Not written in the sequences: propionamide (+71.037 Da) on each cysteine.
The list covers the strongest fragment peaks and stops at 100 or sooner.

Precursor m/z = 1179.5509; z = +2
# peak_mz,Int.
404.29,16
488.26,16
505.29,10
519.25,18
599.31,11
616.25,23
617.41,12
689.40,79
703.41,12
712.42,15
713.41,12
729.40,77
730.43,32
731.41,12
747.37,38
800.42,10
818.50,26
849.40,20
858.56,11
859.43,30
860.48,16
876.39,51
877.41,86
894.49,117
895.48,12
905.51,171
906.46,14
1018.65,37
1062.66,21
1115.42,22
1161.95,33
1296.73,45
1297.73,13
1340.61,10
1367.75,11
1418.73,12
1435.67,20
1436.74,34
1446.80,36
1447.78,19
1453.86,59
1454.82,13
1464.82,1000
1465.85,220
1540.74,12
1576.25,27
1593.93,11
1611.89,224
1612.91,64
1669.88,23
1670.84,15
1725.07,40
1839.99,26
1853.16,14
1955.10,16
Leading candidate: ENFDQLFPADYISEGIDQTR - confident, 99%
Modified residues: none; Monoisotopic mass: 2357.0812 Da; Precursor mass error: +2.6 ppm; Cleavages seen: 10 of 19; Protein match: Isoleucine--tRNA ligase (ileS, Q182V2); Order not fixed by the main ion series: N2-Q5, P8-A9, D10-Y11, G15-I16, D17-R20
Annotated peaks: 689.40 is y6; 818.50 is y7 +E; 905.51 is y8 +S; 1018.65 is y9 +I; 1296.73 is y11 +DY; 1464.82 is y13 +PA; 1611.89 is y14 +F; 1725.07 is y15 +L; 1115.42 is y19 2+; 747.37 is b6; 894.49 is b7 +F; 1062.66 is b9 +PA; 1453.86 is b12 +DYI; 1669.88 is b14 +SE; 1839.99 is b16 +GI; 1446.80 is y13-H2O; 488.26 is b4-H2O; 616.25 is b5-H2O; 729.40 is b6-H2O; 876.39 is b7-H2O; 877.41 is b7-NH3; 1435.67 is b12-H2O; 1436.74 is b12-NH3; 895.48 is b7 13C; 906.46 is y8 13C; 1297.73 is y11 13C; 1454.82 is b12 13C; 1465.85 is y13 13C; 1612.91 is y14 13C; 1670.84 is b14 13C

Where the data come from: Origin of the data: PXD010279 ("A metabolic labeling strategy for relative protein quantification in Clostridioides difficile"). organism=Clostridioides difficile 630. Proteolysis: trypsin. Mass spectrometer: LTQ Orbitrap Velos. Fragmentation method: CID. Fragment masses are of low resolution, good to about 0.5 m/z.